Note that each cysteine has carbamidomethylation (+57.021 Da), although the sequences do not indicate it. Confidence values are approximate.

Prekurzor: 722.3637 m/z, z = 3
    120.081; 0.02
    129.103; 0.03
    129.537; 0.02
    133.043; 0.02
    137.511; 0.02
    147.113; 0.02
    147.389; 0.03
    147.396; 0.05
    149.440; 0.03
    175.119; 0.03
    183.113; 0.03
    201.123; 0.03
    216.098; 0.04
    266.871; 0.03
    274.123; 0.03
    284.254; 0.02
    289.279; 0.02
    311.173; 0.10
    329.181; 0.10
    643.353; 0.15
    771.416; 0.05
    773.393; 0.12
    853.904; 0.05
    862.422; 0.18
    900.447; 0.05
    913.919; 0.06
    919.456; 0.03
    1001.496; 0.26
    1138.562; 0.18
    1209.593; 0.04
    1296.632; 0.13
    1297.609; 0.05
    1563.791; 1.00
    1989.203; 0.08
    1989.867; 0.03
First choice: LSQLCPGLSAHTEQPNSGLR [99%]
Modified residues: only the fixed ones
Molecular formula: C90H149N29O31S
Calculated mass: 2164.0695 Da
Error: -0.1 ppm
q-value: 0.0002
From protein: Uncharacterized protein LOC113505497 isoform X1 (LOC113505497, A0A7E5WUS8)
Stretches of unproven order: L1-S2, P6-L8, P15-L19
Ions assigned:
y1: 175.119
y6: 643.353
y7: 771.416
y8: 900.447
y9: 1001.496
y10: 1138.562
y11: 1209.593
y12: 1296.632
y15: 1563.791
y16^2: 862.422
b2: 201.123
b3: 329.181
y15-18^2: 773.393
y16-17^2: 853.904
b2-18: 183.113
b3-18: 311.173
int SQ: 216.098
int LC: 274.123
imm. C(cam): 133.043

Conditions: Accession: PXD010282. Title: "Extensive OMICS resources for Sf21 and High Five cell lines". The study covers Spodoptera frugiperda and Trichoplusia ni. The sample: strain: High Five; material: cells; extract: tryptic peptides, high pH reversed-phase prefractionated; method: MaxQuant Andromeda peak list, HCD FTMS. The peptides result from digestion with trypsin. Fragment m/z values are singly charged equivalents where a charge could be assigned, and as recorded otherwise.